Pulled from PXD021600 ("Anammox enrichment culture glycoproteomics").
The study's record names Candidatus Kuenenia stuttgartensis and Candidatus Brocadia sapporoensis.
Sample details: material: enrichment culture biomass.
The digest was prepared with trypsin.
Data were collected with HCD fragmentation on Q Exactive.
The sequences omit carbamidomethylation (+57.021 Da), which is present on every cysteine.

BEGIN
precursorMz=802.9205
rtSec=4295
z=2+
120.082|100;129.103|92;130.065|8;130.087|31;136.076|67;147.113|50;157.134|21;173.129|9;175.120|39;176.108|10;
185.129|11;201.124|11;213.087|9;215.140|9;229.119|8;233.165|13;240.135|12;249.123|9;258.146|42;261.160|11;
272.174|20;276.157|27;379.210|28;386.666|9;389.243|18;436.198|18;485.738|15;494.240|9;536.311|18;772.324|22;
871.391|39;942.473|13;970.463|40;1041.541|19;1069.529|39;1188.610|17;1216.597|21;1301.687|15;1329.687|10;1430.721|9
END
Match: ERT[Formyl]NENVVVFLEK (prob. 0.45) or [Formyl]-ERTNENVVVFLEK (prob. 0.40)
Observed mass: 1603.826 Da
Peaks accounted for (top candidate):
- 120.08: immonium F
- 129.10: y1-H2O
- 130.09: y1-NH3
- 147.11: y1
- 233.17: internal FL-CO
- 258.15: y2-H2O
- 261.16: internal FL
- 276.16: y2
- 386.67: b6++
- 389.24: y3
- 436.20: b7++
- 485.74: b8++
- 536.31: y4
- 772.32: b6
- 871.39: b7
- 942.47: a8
- 970.46: b8
- 1041.54: a9
- 1069.53: b9
- 1188.61: a10
- 1216.60: b10
- 1301.69: y11-H2O
- 1329.69: b11